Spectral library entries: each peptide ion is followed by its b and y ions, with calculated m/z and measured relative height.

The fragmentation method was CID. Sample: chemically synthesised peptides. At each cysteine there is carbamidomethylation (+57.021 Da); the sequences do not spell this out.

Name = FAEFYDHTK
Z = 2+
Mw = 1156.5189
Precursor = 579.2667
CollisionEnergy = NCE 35
Ion m/z  height  label
219.113  43  b2
248.160  9  y2
332.158  3  y5^2
348.155  35  b3
385.219  14  y3
405.693  3  y6^2
455.690  5  b7^2
470.214  36  y7^2
495.224  14  b4
500.246  31  y4
506.214  47  b8^2
658.287  5  b5
663.310  74  y5
773.314  9  b6
810.378  100  y6
910.373  14  b7
939.421  96  y7
1010.458  14  y8
1011.421  17  b8
$$$$

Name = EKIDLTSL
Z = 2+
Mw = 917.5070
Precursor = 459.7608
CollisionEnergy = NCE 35
Ion m/z  height  label
132.102  9  y1
219.134  100  y2
243.632  2  b4^2
258.145  5  b2
300.174  3  b5^2
320.182  68  y3
350.697  2  b6^2
371.229  23  b3
394.213  55  b7^2
433.266  62  y4
486.256  6  b4
548.293  15  y5
599.340  14  b5
661.377  28  y6
700.388  20  b6
787.420  29  b7
$$$$

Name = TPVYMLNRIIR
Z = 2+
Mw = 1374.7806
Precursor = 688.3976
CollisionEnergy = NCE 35
Ion m/z  height  label
199.108  3  b2
288.203  12  y2
298.176  19  b3
392.761  2  y6^2
401.287  19  y3
458.281  7  y7^2
461.239  16  b4
488.258  16  b8^2
539.813  33  y8^2
544.800  11  b9^2
557.388  8  y4
589.347  14  y9^2
592.280  14  b5
601.342  8  b10^2
637.874  70  y10^2
671.431  53  y5
705.364  4  b6
784.515  11  y6
819.407  6  b7
915.556  15  y7
975.508  16  b8
1078.619  12  y8
1088.592  23  b9
1177.687  2  y9
1201.676  100  b10
$$$$

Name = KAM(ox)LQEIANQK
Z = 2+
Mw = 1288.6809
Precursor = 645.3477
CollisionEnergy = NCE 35
Ion m/z  height  label
275.171  14  y2
389.214  36  y3
460.251  79  y4
572.295  29  b10^2
573.336  64  y5
581.300  14  y10^2
588.317  21  b5
702.378  50  y6
717.360  36  b6
830.437  100  y7
901.481  57  b8
943.521  50  y8
1015.524  36  b9
1090.556  29  y9
1143.583  29  b10
1161.593  57  y10
$$$$

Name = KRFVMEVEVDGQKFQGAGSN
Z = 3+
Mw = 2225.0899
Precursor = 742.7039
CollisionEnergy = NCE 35
Ion m/z  height  label
220.093  1  y2
277.114  4  y3
348.151  2  y4
396.215  1  b6^2
405.173  11  y5
432.272  2  b3
445.749  3  b7^2
497.241  3  y10^2
510.271  9  b8^2
531.340  2  b4
533.231  4  y6
554.755  3  y11^2
559.805  19  b9^2
604.289  3  y12^2
617.318  20  b10^2
645.829  5  b11^2
662.381  8  b5
668.810  8  y13^2
680.300  9  y7
709.858  25  b12^2
718.344  9  y14^2
773.906  20  b13^2
791.423  6  b6
808.395  17  y8
847.440  17  b14^2
848.386  2  y16^2
890.492  16  b7
897.920  1  y17^2
911.469  84  b15^2
936.453  4  y9
939.980  34  b16^2
971.454  5  y18^2
975.499  100  b17^2
993.475  13  y10
1004.009  30  b18^2
1019.534  9  b8
1047.526  52  b19^2
1049.505  9  y19^2
1108.502  10  y11
1118.603  3  b9
1207.570  2  y12
1233.630  5  b10
$$$$

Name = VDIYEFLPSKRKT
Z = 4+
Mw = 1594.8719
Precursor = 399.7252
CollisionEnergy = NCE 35
Ion m/z  height  label
120.066  2  y1
215.103  4  b2
239.485  3  y6^3
277.180  3  y7^3
328.187  5  b3
358.724  100  y6^2
415.266  18  y7^2
423.571  4  y10^3
461.266  34  y11^3
488.801  37  y8^2
491.250  8  b4
499.608  18  y12^3
553.322  9  y9^2
620.293  8  b5
634.854  17  y10^2
748.909  2  y12^2
767.361  14  b6
$$$$

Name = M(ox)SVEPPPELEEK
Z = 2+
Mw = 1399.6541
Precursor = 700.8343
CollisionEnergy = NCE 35
Ion m/z  height  label
235.075  8  b2
334.143  16  b3
463.186  32  b4
469.745  7  y8^2
518.282  2  y4
560.238  1  b5
583.801  7  y10^2
647.325  2  y5
657.291  2  b6
744.377  2  y6
841.430  5  y7
883.387  1  b8
938.483  100  y8
996.471  1  b9
1067.526  28  y9
1125.513  2  b10
1166.594  6  y10
$$$$

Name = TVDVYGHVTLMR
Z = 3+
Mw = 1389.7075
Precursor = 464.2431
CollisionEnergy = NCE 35
Ion m/z  height  label
201.123  5  b2
488.755  3  y8^2
538.289  4  y9^2
595.803  100  y10^2
$$$$

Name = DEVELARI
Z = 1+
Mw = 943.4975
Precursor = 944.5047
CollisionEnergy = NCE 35
Ion m/z  height  label
288.203  2  y2
344.145  2  b3
359.240  8  y3
472.324  23  y4
473.188  6  b4
586.272  7  b5
657.309  4  b6
700.435  54  y6
813.410  23  b7
829.478  100  y7
$$$$